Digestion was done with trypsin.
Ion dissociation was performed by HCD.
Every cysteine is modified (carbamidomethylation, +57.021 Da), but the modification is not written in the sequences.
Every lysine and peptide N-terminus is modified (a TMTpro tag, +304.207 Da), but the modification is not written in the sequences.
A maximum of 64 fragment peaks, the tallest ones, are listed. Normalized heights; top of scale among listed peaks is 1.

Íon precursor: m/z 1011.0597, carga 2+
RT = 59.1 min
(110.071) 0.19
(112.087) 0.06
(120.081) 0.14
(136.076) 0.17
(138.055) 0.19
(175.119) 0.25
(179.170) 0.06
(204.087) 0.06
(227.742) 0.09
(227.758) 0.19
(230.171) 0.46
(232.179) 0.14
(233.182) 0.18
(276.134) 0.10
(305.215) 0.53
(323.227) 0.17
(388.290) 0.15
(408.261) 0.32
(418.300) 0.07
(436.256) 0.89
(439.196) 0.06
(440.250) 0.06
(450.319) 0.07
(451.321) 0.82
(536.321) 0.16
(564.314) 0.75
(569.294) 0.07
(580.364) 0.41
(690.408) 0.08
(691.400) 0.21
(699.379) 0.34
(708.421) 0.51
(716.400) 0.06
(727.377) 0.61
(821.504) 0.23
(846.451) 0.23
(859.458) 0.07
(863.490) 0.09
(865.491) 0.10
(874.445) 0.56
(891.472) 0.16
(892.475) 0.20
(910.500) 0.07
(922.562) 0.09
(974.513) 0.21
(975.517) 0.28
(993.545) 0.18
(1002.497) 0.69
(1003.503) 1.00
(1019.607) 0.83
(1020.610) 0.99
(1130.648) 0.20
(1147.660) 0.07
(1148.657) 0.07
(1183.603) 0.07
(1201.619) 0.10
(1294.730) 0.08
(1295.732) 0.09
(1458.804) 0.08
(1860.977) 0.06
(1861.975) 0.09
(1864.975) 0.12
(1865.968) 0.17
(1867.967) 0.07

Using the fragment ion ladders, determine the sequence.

Precursor record: m/z 1011.0597 | charge 2+ | neutral mass 2020.105 Da.

The y ions, taken from the C-terminus, build up from water plus a proton (19.018):
y1 451.321: +432.303 = K(+304.21)
y2 580.364: +129.043 = E
y3 708.421: +128.057 = Q
y4 821.504: +113.083 = L/I
y5 922.562: +101.058 = T
y6 1019.607: +97.045 = P
y7 1147.660: +128.053 = Q
y8 1294.730: +147.070 = F
From the end of the y ladder to the whole peptide (MH+): 726.38 = a gap of unknown composition

b series | from N-terminus | start H+ (1.007):
b1 436.256: +435.249 = M with the terminal +304.21
b2 564.314: +128.058 = Q
b3 727.377: +163.063 = Y
b4 874.445: +147.068 = F
b5 1002.497: +128.052 = Q

Peptide: MQYFQPTIQEK | calculated mass: 2020.095 Da. The mass differences alone cannot distinguish L from I.

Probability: 99%
Peak annotations: y1 (451.321); y2 (580.364); y3 (708.421); y4 (821.504); y5 (922.562); y6 (1019.607); y7 (1147.660); y8 (1294.730); b1 (436.256); b2 (564.314); b3 (727.377); b4 (874.445); b5 (1002.497); y3-18 (690.408); y3-17 (691.400); y7-17 (1130.648); a1 (408.261); a2 (536.321); a3 (699.379); a4 (846.451); a5 (974.513); int FQ (276.134); int QYF (439.196); int QPTI (440.250); int PTIQE (569.294); imm(F) (120.081); imm(Y) (136.076); tag ion (305.215); y6 isotope (1020.610); y7 isotope (1148.657); y8 isotope (1295.732)